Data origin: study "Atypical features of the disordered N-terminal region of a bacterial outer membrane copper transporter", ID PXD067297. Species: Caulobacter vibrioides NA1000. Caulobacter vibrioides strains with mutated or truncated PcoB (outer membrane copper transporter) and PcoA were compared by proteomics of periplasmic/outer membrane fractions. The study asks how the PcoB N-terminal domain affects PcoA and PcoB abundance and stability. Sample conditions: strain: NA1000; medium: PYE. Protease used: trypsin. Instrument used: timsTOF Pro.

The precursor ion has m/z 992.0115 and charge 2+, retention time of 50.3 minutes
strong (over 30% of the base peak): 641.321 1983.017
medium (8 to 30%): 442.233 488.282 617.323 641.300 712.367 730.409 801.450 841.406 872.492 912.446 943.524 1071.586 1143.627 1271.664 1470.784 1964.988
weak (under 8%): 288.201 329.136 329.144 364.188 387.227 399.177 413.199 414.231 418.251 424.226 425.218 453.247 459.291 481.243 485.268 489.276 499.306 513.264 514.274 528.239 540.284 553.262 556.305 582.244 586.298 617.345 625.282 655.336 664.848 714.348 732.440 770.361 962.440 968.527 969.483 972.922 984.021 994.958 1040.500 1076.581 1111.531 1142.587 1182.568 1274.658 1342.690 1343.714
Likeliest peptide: AAADLAQAEAQAAALEAELR, probability 99%
Elemental formula: C83H139N25O31
Calculated monoisotopic mass: 1982.0069 Da
Share of listed intensity explained: 68%
Cleavages seen: 14 of 19
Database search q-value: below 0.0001
Peak annotations: y2 288.201; b4 329.144; b5-H2O 424.226; b5 442.233; a6 485.268; y4 488.282; b6 513.264; y5 617.323; b7 641.321; b8 712.367; y6 730.409; y7 801.450; b9 841.406; y8 872.492; b10 912.446; y9 943.524; b11 1040.500; y10 1071.586; b12 1111.531; b13 1182.568; y12 1271.664; y13 1342.690; y14 1470.784; p 1983.017